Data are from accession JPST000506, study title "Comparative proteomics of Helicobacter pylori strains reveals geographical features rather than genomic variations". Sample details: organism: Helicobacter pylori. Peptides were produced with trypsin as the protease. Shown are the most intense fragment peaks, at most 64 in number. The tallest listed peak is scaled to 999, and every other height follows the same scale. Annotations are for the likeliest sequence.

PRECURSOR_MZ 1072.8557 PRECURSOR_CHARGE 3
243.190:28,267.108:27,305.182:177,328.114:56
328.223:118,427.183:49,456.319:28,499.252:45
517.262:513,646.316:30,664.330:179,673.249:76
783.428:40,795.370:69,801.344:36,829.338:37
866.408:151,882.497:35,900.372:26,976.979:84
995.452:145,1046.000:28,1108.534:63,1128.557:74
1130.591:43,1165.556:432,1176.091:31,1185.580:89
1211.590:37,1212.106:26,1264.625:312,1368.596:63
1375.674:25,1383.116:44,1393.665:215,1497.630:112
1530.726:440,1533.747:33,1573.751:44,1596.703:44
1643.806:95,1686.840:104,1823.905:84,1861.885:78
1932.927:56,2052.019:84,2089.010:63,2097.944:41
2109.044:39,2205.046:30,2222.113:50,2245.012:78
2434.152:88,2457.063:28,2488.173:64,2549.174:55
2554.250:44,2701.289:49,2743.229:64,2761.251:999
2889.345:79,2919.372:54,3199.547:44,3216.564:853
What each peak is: 305.182 (y3), 517.262 (y5), 664.330 (y6), 795.370 (y7), 866.408 (y8), 995.452 (y9), 1108.534 (y10), 1165.556 (y11), 1264.625 (y12), 1393.665 (y13), 1530.726 (y14), 1643.806 (y15), 1861.885 (y17), 1932.927 (y18), 2089.010 (y20), 2434.152 (y23), 2549.174 (y24), 2761.251 (y26), 2889.345 (y27), 328.223 (b3), 456.319 (b4), 783.428 (b7), 882.497 (b8), 1128.557 (b10), 1185.580 (b11), 1573.751 (b15), 1686.840 (b16), 1823.905 (b17), 976.979 (b18(2+)), 2052.019 (b19), 2109.044 (b20), 2222.113 (b21), 1176.091 (b22(2+)), 499.252 (y5-18), 646.316 (y6-18), 2743.229 (y26-18), 3216.564 (p), 267.108 (internal HE), 328.114 (internal PDD), 427.183 (internal PDDV), 673.249 (internal PDDVMD)
Peptide call: TLLKPDDVMDGVASMIHEVGIEAMFPDGTK
Match probability: 99%
Modifications: none
Elemental formula: C140H226N34O46S3
Matched intensity: 86%
Protein: Urease subunit alpha (ureA, P14916)
Species: Helicobacter pylori
Order not shown by the fragments: T1-L3, P5-D6, M9-D10, S14-M15, P26-D27, G28-K30